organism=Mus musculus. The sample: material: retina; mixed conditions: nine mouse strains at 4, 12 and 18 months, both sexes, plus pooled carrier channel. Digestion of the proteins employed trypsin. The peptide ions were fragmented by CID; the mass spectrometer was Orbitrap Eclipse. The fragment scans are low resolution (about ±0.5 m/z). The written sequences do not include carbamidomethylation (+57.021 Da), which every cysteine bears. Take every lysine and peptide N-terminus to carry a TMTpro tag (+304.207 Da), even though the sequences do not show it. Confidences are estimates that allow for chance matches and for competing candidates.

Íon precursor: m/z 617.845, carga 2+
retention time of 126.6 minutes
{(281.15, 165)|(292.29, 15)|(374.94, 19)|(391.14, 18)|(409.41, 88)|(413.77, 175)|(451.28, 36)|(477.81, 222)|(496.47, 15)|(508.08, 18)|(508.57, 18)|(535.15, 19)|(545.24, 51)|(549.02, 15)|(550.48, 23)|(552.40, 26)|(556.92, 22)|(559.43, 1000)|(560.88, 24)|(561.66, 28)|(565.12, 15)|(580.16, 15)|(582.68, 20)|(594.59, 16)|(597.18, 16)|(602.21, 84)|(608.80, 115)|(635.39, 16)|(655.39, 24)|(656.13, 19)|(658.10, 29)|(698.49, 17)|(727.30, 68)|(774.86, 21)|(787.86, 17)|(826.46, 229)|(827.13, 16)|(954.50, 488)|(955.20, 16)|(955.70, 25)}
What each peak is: 281.15 = y2 +YV; 655.39 = y5 +FVQ; 727.30 = b4; 826.46 = b5 +V; 954.50 = b6 +Q; 552.40 = a3; 608.80 = precursor-H2O++
Ranked matches: {"GFAFVQYV": "near certain"}
Molecular formula: C55[13C]7H88N10[15N]2O14
Calculated mass: 1233.6718 Da
Explained intensity: 34%
Cleavages seen: 4 of 7
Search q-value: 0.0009
Observed mass: 1233.675 Da
Order not shown by the fragments: G1-A3, Y7-V8